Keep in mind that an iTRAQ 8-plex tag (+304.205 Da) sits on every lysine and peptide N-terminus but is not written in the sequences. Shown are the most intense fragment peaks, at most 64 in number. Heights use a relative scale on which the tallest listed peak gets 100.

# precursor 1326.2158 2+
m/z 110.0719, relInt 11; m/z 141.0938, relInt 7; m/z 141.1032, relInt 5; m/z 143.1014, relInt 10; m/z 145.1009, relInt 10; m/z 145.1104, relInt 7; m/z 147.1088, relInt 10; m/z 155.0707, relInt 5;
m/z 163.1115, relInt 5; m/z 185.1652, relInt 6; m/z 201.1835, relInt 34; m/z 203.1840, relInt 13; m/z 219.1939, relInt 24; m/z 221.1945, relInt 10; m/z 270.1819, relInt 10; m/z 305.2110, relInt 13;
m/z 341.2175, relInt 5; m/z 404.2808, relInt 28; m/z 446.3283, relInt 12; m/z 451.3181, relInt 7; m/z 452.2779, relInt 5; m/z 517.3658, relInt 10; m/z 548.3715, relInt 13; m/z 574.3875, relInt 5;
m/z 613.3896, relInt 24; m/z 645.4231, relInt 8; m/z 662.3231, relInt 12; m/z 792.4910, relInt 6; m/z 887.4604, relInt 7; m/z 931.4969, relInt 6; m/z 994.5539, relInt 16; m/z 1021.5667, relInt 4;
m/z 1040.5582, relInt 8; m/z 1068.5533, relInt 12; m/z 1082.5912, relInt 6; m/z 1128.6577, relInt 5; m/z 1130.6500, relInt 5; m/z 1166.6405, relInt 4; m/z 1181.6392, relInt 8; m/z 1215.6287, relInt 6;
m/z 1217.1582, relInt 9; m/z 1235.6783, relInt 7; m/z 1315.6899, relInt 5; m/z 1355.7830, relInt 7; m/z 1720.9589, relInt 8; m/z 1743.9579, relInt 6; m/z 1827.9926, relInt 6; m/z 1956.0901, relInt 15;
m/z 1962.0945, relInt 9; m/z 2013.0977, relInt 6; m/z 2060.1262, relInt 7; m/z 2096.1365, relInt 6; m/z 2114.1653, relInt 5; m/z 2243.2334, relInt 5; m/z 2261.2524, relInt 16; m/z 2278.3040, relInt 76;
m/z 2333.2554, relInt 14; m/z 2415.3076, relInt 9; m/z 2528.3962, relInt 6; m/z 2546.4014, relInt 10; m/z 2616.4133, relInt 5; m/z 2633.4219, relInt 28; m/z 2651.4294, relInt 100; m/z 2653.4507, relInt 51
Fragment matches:
ion	m/z
b1	404.2808
cleaved tag	305.2110
b2	517.3658
b3	645.4231
Potential peptides:
#1 VIQAEGSNSSM[+15.9949]LAEIEVLRQR isolated at M+1 [0.40]

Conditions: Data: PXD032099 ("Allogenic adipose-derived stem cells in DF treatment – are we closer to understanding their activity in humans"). Sampled organism(s): Homo sapiens. Sample conditions: material: wound scraping; clinical group: neuropathic diabetic foot ulcer. Proteolytic enzyme: trypsin. Acquisition was done on Q Exactive. Multiply charged fragments may be listed at their singly charged m/z, since the data were charge-deconvoluted.